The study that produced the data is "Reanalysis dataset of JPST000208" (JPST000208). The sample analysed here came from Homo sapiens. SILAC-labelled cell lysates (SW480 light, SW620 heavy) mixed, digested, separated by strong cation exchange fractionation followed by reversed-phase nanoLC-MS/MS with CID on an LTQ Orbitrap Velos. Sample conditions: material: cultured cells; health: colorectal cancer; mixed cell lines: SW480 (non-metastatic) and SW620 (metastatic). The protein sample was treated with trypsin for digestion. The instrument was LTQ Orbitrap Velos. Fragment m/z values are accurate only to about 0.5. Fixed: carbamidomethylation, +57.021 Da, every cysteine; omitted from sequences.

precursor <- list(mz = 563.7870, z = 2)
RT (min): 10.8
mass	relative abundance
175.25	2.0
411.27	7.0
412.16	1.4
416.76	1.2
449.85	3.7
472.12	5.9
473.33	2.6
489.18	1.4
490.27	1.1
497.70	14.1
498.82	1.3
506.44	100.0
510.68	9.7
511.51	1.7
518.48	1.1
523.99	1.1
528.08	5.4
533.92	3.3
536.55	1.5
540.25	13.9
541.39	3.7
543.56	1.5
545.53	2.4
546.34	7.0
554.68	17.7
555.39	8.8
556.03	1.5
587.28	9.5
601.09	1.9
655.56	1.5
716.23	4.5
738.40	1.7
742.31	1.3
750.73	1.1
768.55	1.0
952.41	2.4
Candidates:
* DLRSDEHVR (confidence 99%)
Calculated mass: 1125.5527 Da; Error: +6.0 ppm; Matched intensity: 75%; Bond coverage: 6 of 8; Order not fixed by the main ion series: R3-S4, H7-V8
What each peak is:
506.44,y8 2+
554.68,precursor-H2O 2+
497.70,y8-H2O 2+ or y8-NH3 2+
540.25,y4
587.28,b5
411.27,y3
472.12,b4
716.23,b6
541.39,y4 M+1
449.85,y7 2+
952.41,b8
175.25,y1
412.16,y3 M+1